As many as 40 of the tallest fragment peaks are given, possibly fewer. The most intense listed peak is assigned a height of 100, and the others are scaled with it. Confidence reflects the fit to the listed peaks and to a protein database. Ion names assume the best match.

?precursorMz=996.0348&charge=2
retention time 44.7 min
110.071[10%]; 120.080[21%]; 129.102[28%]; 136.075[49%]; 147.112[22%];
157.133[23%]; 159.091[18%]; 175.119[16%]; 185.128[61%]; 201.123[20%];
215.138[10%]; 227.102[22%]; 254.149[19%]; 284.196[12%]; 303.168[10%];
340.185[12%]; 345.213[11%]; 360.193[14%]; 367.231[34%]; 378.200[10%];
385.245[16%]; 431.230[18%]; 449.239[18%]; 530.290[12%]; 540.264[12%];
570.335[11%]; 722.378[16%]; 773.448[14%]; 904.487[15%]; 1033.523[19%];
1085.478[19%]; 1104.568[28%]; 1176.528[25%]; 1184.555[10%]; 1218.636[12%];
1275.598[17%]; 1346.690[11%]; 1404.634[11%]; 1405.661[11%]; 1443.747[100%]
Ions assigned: 147.112: y1, 773.448: y7, 904.487: y8, 1033.523: y9, 1104.568: y10, 1443.747: y13, 722.378: y13^2, 185.128: b2, 284.196: b3, 385.245: b4, 129.102: y1-18, 367.231: b4-18, 530.290: b5-18, 157.133: a2, 201.123: internal-VT, 227.102: internal-PE, 340.185: internal-PEI, 540.264: internal-PEIAE, 136.075: Imm-Y
Match: LAVTYPEIAEMQTNAVIK - confident, 99%
Explained intensity: 63%
Bonds covered: 9 of 17
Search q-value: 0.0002
Measured neutral mass: 1990.055 Da
Residues the ladder does not order: L1-A2, P6-I8, Q12-I17

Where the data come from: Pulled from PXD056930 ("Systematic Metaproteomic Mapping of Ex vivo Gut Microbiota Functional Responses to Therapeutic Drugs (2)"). The sample: organism: human gut metagenome; material: feces (ex vivo cultured gut microbiota). The peptides result from digestion with trypsin. Setup: Orbitrap Exploris 480, HCD.